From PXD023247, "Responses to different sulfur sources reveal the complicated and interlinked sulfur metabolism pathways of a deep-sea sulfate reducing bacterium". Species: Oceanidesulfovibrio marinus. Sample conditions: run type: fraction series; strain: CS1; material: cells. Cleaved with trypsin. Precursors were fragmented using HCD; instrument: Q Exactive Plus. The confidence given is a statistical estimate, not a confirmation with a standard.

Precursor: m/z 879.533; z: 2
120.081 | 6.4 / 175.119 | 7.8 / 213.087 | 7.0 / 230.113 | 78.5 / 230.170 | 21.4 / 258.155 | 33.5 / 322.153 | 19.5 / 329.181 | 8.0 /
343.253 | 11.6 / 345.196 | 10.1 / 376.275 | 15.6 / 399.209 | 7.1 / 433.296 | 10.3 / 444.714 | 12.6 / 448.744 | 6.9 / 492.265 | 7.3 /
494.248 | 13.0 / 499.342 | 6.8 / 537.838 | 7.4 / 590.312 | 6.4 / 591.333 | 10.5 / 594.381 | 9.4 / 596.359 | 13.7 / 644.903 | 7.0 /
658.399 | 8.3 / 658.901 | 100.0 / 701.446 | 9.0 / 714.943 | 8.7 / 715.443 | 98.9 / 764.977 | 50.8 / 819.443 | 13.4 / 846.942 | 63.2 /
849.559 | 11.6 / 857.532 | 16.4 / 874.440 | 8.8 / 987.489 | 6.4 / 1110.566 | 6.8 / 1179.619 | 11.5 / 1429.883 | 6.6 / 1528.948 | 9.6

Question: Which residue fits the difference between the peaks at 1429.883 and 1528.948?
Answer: Delta = 99.065; match: valine (V) (residue mass 99.068).

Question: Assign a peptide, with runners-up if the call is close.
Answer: (tmt)-YK(tmt)VPQLEIVPN
How sure: 99%

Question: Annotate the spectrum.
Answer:
- 230.113: y2
- 329.181: y3
- 849.559: b3
- 537.838: b5++
- 594.381: b6++
- 658.901: b7++
- 1429.883: b8
- 715.443: b8++
- 1528.948: b9
- 764.977: b9++
- 213.087: y2-NH3
- 230.170: intact tag

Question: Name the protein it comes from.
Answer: Alpha-S1-casein (CSN1S1, P02662, Bos taurus), residues 119 to 129.